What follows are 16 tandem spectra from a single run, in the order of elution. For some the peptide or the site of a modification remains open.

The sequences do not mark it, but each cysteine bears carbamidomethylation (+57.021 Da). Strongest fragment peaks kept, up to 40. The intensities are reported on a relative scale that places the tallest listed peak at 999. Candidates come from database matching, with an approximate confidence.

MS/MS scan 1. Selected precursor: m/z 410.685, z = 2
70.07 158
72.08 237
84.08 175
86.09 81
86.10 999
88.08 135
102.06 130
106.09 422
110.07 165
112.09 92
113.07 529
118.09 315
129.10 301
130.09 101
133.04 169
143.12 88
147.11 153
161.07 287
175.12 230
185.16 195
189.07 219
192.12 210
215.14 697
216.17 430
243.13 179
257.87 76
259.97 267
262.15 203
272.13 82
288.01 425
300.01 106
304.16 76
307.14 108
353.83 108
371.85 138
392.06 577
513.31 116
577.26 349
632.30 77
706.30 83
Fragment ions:
175.12: y1+
304.16: y2+
632.30: y5+
189.07: b2+
272.13: y4-H2O++
161.07: a2+
102.06: Imm-E
112.09: Imm-R-NH3
Peptide matches: {"GMAQEER": "probable"}

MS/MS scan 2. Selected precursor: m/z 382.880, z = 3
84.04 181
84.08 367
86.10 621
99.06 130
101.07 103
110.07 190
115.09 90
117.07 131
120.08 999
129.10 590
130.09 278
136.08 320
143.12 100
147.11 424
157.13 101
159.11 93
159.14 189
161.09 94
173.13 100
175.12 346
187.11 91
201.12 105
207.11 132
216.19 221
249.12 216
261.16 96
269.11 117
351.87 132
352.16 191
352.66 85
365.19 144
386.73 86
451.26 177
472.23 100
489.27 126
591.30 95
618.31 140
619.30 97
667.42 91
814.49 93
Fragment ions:
147.11: y1+
667.42: y6+
814.49: y7+
451.26: y8++
129.10: y1-H2O+
130.09: y1-NH3+
201.12: y2-NH3+
117.07: a2+
84.08: Imm-K-NH3
120.08: Imm-F
Peptide matches: {"GSTSFVRPPAK": "probable"}

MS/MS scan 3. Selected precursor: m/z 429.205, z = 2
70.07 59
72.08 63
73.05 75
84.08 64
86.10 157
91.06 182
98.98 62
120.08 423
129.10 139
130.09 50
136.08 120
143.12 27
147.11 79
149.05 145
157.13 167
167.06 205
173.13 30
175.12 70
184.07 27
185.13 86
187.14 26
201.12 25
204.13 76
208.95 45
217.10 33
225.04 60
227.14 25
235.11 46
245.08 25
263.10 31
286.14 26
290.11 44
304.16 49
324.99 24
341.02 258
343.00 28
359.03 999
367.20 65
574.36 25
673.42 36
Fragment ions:
147.11: y1+
204.13: y2+
367.20: y3+
263.10: b2+
129.10: y1-H2O+
130.09: y1-NH3+
235.11: a2+
72.08: Imm-V
84.08: Imm-K-NH3
120.08: Imm-F
136.08: Imm-Y
Peptide matches: {"FDEVYGK": "secure"}

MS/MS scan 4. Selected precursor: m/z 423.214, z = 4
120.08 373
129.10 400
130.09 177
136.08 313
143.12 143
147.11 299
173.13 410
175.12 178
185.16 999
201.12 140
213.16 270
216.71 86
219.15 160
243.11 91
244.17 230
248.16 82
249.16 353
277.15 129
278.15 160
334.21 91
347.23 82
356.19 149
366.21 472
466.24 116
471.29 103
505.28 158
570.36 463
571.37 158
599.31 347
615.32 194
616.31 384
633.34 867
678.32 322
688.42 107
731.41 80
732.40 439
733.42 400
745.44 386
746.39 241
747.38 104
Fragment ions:
175.12: y1+
466.24: y4+
678.32: y6+
143.12: a2+
120.08: Imm-F
136.08: Imm-Y
Peptide matches: {"AVKNFTDVHPDYGAR": "uncertain"}

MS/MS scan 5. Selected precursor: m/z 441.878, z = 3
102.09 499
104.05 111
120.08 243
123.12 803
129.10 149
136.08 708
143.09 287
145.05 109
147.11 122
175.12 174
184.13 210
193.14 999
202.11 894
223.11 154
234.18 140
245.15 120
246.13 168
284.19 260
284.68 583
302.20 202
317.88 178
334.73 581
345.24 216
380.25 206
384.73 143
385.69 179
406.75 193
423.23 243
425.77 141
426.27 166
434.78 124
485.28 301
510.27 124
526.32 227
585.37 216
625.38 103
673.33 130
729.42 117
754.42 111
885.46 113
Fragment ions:
175.12: y1+
625.38: y5+
754.42: y6+
885.46: y7+
223.11: a2+
104.05: Imm-M
136.08: Imm-Y
Peptide matches: {"YSGMMETVHIR": "probable"}

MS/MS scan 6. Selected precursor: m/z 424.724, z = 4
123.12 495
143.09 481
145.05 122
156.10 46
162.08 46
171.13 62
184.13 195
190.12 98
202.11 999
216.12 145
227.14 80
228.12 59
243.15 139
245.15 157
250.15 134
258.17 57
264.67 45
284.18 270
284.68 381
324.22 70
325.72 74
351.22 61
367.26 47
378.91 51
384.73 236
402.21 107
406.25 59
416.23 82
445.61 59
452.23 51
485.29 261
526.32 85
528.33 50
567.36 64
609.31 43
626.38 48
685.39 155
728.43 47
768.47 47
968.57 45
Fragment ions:
609.31: y9++
452.23: y10+++
Peptide matches: {"ELVHFAWEHFKPR": "uncertain"}

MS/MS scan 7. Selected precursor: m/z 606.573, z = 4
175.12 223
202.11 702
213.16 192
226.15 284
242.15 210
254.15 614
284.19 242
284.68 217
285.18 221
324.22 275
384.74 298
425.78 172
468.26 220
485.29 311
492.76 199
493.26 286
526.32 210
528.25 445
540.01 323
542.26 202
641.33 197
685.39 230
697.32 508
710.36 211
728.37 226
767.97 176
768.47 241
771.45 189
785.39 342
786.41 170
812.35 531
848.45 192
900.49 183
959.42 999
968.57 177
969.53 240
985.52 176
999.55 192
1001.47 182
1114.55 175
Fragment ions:
468.26: y4+
785.39: y7+
1001.47: y9+
1114.55: y10+
848.45: y15++
528.25: b5+
641.33: b6+
728.37: b7+
710.36: b7-H2O+
Peptide matches: {"RGGQEISLQIQVLDTPGYPHSK": "probable"}

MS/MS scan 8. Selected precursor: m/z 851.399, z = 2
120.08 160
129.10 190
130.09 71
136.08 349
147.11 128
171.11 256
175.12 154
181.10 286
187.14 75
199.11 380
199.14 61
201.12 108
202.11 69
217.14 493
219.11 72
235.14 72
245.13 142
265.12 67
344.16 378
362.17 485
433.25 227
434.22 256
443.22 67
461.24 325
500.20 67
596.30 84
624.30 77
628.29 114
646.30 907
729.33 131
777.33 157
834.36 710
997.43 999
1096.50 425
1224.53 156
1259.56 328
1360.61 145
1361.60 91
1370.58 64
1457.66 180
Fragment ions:
147.11: y1+
434.22: y4+
646.30: y6+
777.33: y7+
834.36: y8+
997.43: y9+
1096.50: y10+
1259.56: y11+
1360.61: y12+
1457.66: y13+
729.33: y13++
245.13: b2+
443.22: b4+
129.10: y1-H2O+
130.09: y1-NH3+
628.29: y6-H2O+
217.14: a2+
171.11: int PT-CO
181.10: int PT-H2O
199.11: int PT
265.12: int TY
344.16: int PTY-H2O
362.17: int PTY
461.24: int PTYV
500.20: int PDGTE
624.30: int PTYVY
136.08: Imm-Y
Peptide matches: {"MLPTYVYGMPDGTEK": "secure"}

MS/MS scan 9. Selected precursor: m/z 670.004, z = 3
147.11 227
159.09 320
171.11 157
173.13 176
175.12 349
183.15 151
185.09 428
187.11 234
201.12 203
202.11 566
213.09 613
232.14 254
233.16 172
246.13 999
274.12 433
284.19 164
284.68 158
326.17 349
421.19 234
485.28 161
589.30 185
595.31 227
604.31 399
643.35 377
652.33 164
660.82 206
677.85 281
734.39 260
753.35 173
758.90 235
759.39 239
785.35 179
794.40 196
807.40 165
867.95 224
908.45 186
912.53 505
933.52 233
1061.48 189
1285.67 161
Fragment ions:
175.12: y1+
232.14: y2+
912.53: y8+
1285.67: y11+
643.35: y11++
758.90: y14++
794.40: y15++
867.95: y16++
274.12: b2+
421.19: b3+
677.85: y12-H2O++
908.45: b17-H2O++
246.13: a2+
326.17: int EPV
759.39: y14++ isotope
Peptide matches: {"CLFASGSPFEPVKLQDGR": "probable"}

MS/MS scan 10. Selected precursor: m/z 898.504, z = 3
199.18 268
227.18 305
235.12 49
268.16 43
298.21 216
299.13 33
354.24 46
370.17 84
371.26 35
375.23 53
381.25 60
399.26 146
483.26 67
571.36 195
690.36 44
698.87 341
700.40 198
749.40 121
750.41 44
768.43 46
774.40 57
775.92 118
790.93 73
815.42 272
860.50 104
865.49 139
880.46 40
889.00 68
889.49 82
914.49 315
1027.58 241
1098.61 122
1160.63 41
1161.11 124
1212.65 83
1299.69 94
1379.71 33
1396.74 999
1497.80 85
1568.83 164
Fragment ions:
768.43: y8+
865.49: y9+
235.12: b2+
860.50: b8+
700.40: b13++
1160.63: b22++
750.41: y8-H2O+
Peptide matches: {"HPLTGQLLPLITDTTVQPHVGTGAVK": "uncertain"}

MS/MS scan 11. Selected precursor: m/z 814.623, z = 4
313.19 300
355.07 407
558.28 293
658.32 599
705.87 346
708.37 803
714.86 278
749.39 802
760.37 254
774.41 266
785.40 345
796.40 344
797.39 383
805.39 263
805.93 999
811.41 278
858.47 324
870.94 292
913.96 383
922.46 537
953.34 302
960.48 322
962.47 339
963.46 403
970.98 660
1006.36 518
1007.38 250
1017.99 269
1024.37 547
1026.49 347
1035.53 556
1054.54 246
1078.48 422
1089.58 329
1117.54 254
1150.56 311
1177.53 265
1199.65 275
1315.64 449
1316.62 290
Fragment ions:
558.28: y4+
785.40: y6+
922.46: y7+
1035.53: y8+
1150.56: y9+
705.87: y11++
749.39: y12++
805.93: y13++
913.96: y15++
970.98: y16++
953.34: b10+
1024.37: b11+
858.47: y7-CH4SO+
962.47: y16-NH3++
1026.49: y17-NH3++
1006.36: b11-H2O+
Peptide matches: {"ATGGGYESDDAYQNSELSFLDIHNIHVM[+15.9949]R": "probable"}

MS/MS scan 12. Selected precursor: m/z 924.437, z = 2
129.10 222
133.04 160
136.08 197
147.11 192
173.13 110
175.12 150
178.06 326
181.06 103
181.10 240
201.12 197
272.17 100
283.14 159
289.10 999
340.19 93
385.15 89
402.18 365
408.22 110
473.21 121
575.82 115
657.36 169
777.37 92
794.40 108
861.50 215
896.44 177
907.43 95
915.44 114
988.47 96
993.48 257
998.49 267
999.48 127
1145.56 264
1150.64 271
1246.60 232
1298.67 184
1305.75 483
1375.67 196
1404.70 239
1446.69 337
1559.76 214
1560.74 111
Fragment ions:
147.11: y1+
794.40: y6+
998.49: y8+
1145.56: y9+
1246.60: y10+
1375.67: y11+
1446.69: y12+
1559.76: y13+
289.10: b2+
402.18: b3+
473.21: b4+
129.10: y1-H2O+
777.37: y6-NH3+
385.15: b3-NH3+
133.04: a1+
915.44: parent-H2O++
136.08: Imm-Y
Peptide matches: {"CQIAETFGFQENYIK": "secure"}

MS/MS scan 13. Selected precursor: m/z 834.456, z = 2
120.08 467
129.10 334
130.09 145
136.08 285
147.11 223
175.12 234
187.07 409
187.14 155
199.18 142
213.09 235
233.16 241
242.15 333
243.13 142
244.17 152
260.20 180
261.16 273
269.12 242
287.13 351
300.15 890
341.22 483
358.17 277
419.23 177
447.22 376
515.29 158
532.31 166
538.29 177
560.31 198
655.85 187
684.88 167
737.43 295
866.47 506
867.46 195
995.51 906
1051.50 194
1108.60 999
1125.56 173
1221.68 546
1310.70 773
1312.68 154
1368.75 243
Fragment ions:
147.11: y1+
737.43: y6+
866.47: y7+
995.51: y8+
1108.60: y9+
1221.68: y10+
1368.75: y11+
684.88: y11++
187.07: b2+
300.15: b3+
447.22: b4+
560.31: b5+
129.10: y1-H2O+
130.09: y1-NH3+
419.23: a4+
532.31: a5+
233.16: int LF-CO
243.13: int EL
261.16: int LF
120.08: Imm-F
Peptide matches: {"GELFLLEESSIFRK": "secure"}
Looks chimeric with: ASQAPSSFQLLYDLK/2 at m/z 834.44, with y2+ 260.20, b3+ 287.13, b4+ 358.17, y4+ 538.29, y11+ 1310.70

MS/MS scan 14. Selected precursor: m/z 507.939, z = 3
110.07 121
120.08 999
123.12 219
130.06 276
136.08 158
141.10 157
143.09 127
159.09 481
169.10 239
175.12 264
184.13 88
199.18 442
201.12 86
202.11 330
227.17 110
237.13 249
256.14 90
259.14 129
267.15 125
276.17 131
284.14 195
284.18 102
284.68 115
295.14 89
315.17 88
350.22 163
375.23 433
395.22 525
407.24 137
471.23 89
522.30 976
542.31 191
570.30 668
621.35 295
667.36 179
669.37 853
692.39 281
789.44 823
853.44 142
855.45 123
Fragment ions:
175.12: y1+
276.17: y2+
375.23: y3+
522.30: y4+
669.37: y5+
855.45: y6+
237.13: b2+
350.22: b3+
407.24: b4+
570.30: b5+
667.36: b6+
853.44: b7+
259.14: y2-NH3+
542.31: a5+
201.12: int VT
256.14: int PW-CO
267.15: int FF-CO
284.14: int PW
295.14: int FF
471.23: int HLGY
110.07: Imm-H
120.08: Imm-F
136.08: Imm-Y
159.09: Imm-W
Peptide matches: {"VHLGYPWFFVTR": "secure"}

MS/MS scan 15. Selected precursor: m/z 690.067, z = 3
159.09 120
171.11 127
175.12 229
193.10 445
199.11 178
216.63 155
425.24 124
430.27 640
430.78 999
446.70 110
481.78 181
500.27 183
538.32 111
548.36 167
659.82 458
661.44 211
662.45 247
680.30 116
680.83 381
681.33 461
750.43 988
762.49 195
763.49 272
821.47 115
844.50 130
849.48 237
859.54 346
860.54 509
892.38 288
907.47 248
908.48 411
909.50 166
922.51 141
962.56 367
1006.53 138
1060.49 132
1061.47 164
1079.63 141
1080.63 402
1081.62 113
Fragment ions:
175.12: y1+
750.43: y8+
922.51: y10+
849.48: b8+
425.24: b8++
962.56: b9+
481.78: b9++
538.32: b10++
821.47: a8+
159.09: Imm-W
Peptide matches: {"RPPALGWALLATAPGPGLGPR": "probable"}

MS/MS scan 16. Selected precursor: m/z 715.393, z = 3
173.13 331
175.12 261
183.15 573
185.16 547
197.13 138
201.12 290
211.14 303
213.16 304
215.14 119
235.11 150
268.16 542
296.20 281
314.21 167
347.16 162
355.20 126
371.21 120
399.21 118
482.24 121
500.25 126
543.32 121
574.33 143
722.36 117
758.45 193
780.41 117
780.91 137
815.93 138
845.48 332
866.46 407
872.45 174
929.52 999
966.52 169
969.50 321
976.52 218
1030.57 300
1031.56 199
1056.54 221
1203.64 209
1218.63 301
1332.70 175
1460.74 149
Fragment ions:
574.33: y5+
758.45: y7+
845.48: y8+
976.52: y9+
1203.64: y11+
1332.70: y12+
1460.74: y13+
780.41: y14++
815.93: y15++
866.46: y16++
966.52: y18++
213.16: b2+
314.21: b3+
371.21: y7-NH3++
722.36: y13-NH3++
296.20: b3-H2O+
185.16: a2+
780.91: y14++ isotope
Peptide matches: {"VLTVTAVQENLMSALAEARK": "secure"}

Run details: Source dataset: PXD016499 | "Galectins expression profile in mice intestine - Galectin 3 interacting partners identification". Sampled organism(s): Mus musculus. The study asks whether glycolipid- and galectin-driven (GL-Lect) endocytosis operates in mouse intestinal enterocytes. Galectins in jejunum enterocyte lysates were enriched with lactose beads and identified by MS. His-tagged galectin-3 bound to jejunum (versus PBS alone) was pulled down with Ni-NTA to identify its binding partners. Conditions of this sample: strain: C57BL/6; material: jejunum enterocytes. Digestion protease: trypsin. Fragmentation type: HCD.